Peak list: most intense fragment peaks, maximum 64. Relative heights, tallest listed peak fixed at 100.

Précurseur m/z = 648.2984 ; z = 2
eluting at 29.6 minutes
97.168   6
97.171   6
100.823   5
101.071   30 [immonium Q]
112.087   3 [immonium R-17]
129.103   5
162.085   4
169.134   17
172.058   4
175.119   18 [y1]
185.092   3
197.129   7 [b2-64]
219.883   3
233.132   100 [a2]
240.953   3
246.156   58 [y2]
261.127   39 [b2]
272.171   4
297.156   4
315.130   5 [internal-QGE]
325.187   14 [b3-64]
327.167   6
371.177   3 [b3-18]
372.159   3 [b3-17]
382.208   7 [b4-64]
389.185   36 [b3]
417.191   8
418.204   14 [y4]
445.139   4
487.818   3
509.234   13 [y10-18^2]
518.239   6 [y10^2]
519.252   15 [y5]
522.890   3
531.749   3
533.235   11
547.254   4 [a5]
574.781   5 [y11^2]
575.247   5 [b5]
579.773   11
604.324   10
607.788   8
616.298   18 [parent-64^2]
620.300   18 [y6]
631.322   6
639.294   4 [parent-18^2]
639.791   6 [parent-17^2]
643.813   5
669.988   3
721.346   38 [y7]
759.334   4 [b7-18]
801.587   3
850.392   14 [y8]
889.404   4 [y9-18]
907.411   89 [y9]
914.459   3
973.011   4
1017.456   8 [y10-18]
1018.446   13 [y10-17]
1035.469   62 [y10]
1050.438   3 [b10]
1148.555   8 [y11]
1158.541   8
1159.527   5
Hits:
  M[+15.9949]LQGETTTGDAR (99%)
Modifications: oxidation on M1
Calculated mass: 1294.5823 Da
Matched intensity: 80%
Backbone bonds with an ion: 10 of 11
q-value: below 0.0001
Organism: Drosophila melanogaster
Order taken from the database: G9-D10

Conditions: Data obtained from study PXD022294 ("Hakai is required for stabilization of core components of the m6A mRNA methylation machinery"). Species of origin: Drosophila melanogaster. Enzymatic digestion was performed using trypsin. Instrument: Q Exactive Plus; fragmentation: HCD.